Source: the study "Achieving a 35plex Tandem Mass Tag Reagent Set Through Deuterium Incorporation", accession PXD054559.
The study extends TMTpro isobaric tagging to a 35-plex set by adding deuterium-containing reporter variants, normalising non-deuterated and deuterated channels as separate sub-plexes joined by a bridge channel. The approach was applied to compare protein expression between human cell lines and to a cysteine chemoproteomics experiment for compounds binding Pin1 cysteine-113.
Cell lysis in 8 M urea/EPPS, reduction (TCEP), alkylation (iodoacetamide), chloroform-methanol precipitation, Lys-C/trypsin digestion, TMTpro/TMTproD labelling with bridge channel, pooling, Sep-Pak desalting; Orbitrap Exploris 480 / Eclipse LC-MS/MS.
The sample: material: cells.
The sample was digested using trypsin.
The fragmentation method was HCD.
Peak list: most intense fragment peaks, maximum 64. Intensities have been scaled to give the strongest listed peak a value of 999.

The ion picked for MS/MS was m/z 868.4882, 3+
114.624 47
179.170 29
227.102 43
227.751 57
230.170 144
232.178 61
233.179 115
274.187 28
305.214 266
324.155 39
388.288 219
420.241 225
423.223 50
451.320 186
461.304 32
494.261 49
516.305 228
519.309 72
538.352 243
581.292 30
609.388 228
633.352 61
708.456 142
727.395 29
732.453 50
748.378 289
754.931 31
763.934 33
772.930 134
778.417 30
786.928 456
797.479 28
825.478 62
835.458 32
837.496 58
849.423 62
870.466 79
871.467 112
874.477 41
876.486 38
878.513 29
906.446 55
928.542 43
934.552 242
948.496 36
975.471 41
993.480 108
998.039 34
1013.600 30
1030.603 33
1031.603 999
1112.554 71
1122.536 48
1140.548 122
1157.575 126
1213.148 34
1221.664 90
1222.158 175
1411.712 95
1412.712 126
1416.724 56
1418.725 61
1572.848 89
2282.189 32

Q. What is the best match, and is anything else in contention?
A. (+304.21)-DVNDTGSFK(+304.21)PPEVASK(+304.21) - secure

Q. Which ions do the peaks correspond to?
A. 451.320 is y1+ | 538.352 is y2+ | 609.388 is y3+ | 708.456 is y4+ | 837.496 is y5+ | 934.552 is y6+ | 1031.603 is y7+ | 516.305 is y7++ | 732.453 is y8++ | 928.542 is y12++ | 420.241 is b1+ | 519.309 is b2+ | 633.352 is b3+ | 748.378 is b4+ | 849.423 is b5+ | 906.446 is b6+ | 993.480 is b7+ | 1140.548 is b8+ | 1572.848 is b9+ | 786.928 is b9++ | 835.458 is b10++ | 948.496 is b12++ | 998.039 is b13++ | 1013.600 is y7-H2O+ | 797.479 is y9-NH3++ | 975.471 is b7-H2O+ | 1122.536 is b8-H2O+ | 778.417 is b9-NH3++ | 1112.554 is a8+ | 227.102 is internal-PE | 324.155 is internal-PPE | 423.223 is internal-PPEV | 494.261 is internal-PPEVA | 581.292 is internal-PPEVAS | 305.214 is cleaved tag

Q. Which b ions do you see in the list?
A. b1, b2, b3, b4, b5, b6, b7, b8, b9, b10, b12 and b13.

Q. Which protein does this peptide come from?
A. Tight junction protein 1 (TJP1, Q07157), residues 1284 to 1299.

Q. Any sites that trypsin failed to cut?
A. No missed cleavages.

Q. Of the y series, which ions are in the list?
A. y1, y2, y3, y4, y5, y6, y7, y8 and y12.